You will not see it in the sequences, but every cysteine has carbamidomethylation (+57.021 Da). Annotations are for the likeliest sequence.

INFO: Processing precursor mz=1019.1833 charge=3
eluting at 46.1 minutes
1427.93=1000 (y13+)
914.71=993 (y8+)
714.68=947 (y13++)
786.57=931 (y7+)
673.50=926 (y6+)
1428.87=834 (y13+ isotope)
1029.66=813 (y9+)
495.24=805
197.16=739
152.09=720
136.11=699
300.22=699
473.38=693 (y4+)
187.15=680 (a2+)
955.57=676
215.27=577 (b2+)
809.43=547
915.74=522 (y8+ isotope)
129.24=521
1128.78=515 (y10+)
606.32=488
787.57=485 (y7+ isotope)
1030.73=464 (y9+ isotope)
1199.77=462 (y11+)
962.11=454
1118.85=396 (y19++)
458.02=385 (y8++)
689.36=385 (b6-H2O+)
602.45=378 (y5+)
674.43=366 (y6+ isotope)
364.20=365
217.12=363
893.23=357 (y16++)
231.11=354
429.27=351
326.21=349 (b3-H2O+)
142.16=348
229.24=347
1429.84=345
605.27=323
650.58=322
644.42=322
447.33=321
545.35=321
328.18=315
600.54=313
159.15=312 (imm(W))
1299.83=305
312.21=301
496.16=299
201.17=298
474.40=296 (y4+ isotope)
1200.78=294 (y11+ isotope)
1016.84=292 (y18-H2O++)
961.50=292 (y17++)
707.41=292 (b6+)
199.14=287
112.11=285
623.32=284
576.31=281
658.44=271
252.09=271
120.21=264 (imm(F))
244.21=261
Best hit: ITESEFLWQHNQDPMAVDKLAEGIRK
Assignment confidence: secure, 99%
PTMs: none; Chemical formula: C135H211N37O42S; Monoisotopic mass: 3054.5233 Da; Error: +1.6 ppm; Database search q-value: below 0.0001; Protein: Transaldolase B (talB, P0A871); Residues: 276-301; Protein's organism: Escherichia coli

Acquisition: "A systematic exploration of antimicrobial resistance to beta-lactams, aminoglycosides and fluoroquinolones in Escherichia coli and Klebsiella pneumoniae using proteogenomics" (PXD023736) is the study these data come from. Species sampled: Escherichia coli. Conditions of this sample: material: cell pellet; medium: Mueller-Hinton II broth; time: overnight culture. Digestion protease: trypsin. MS instrument: Orbitrap Fusion Lumos | fragmentation: HCD. Low-resolution MS/MS; allow 0.5 m/z on fragment masses.